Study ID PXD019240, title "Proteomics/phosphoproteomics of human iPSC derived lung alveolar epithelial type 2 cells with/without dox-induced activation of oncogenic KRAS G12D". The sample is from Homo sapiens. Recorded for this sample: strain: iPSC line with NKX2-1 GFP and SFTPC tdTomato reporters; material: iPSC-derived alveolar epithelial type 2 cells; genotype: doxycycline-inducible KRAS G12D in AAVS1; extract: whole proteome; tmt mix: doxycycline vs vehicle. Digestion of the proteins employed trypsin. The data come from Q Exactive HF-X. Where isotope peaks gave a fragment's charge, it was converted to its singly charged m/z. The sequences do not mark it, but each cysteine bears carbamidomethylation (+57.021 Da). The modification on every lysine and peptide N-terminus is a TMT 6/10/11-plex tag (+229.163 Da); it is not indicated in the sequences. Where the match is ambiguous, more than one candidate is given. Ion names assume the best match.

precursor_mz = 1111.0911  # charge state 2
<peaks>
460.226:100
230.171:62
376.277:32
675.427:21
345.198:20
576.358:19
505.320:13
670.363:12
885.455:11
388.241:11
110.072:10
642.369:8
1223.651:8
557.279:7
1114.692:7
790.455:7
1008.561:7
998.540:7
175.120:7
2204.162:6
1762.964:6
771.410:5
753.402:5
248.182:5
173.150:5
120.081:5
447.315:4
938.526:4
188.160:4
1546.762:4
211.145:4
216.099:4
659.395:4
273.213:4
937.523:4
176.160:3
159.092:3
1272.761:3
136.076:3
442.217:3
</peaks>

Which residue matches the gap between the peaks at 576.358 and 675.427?
With a residue mass of 99.068, valine (V) matches the gap of 99.069.

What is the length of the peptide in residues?
16 residues.

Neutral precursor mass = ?
Applying (m/z − 1.00728) × 2 yields 2220.168 Da.

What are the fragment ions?
immonium F 120.081
int. PL 211.145
int. TN 216.099
tag ion 230.171
b1 345.198
y1 376.277
b2-H2O 442.217
b2 460.226
y2 505.320
b3 557.279
y3 576.358
a4 642.369
b4 670.363
y4 675.427
b5-H2O 753.402
b5 771.410
y5 790.455
b6 885.455
y6 937.523
b7 998.540
y7 1008.561
y9 1223.651
b12 1546.762

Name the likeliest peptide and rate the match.
DDPLTNLNTAFDVAEK
Confidence in the match: 99%